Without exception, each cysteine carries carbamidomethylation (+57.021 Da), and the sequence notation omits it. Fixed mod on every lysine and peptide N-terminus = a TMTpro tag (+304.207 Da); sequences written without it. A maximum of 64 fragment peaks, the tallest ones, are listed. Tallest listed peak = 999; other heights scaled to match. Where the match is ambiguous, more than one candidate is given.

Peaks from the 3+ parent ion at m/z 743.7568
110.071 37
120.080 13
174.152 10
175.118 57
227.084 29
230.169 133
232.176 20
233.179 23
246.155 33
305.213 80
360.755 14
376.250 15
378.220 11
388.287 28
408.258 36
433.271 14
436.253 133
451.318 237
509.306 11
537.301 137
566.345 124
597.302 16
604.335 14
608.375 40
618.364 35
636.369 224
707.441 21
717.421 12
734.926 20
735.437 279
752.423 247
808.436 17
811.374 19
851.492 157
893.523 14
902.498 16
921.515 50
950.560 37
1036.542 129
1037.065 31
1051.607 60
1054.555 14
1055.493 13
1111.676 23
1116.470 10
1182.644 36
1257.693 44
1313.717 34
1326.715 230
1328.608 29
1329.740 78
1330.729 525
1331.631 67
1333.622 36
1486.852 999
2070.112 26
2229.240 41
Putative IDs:
1) ALEHFTDLYDIKR (90%)
Calculated mass: 2228.2450 Da
Intensity explained: 6%
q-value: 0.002
Species: Rattus norvegicus
Order not fixed by the main ion series: L2-H4, T6-D7, L8-D10, I11-K12
Peak labels: 110.071 (H immonium); 120.080 (F immonium); 175.118 (y1); 305.213 (cleaved tag); 360.755 (y3(2+)); 376.250 (b1); 378.220 (b4(2+)); 902.498 (b5); 1111.676 (y6); 2229.240 (precursor)

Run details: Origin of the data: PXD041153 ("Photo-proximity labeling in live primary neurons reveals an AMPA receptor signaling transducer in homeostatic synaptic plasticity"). The sample was prepared from Rattus norvegicus. Sample conditions: material: primary neurons. Digestion: trypsin. Instrument = Orbitrap Exploris 480. Fragments with a clear isotope pattern were recalculated as singly charged ions.